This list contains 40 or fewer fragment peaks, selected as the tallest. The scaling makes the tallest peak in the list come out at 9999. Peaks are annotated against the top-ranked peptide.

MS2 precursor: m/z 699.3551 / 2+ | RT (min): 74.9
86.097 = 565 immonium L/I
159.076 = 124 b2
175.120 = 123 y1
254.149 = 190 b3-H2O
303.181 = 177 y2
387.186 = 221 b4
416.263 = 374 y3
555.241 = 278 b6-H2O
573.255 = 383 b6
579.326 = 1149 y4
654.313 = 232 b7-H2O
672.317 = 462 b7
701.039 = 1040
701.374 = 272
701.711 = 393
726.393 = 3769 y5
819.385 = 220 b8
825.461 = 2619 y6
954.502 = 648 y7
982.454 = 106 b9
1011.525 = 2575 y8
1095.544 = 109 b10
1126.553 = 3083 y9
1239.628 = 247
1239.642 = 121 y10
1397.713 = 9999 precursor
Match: ASLDGEVFYLQR 99%
Chemical formula: C63H96N16O20
Calculated mass: 1396.6987 Da
Precursor error: -2.2 ppm
Backbone bonds with an ion: 10 of 11

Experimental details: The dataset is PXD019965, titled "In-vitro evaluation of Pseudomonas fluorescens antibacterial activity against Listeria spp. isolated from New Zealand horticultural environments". In terms of species, the sample is from Pseudomonas fluorescens. Sample conditions: material: cells; medium: BHI broth; time: 24 h growth; extract: whole-cell lysate, tryptic digest. Protease for the digest: trypsin. The mass spectrometer used for acquisition was TripleTOF 6600.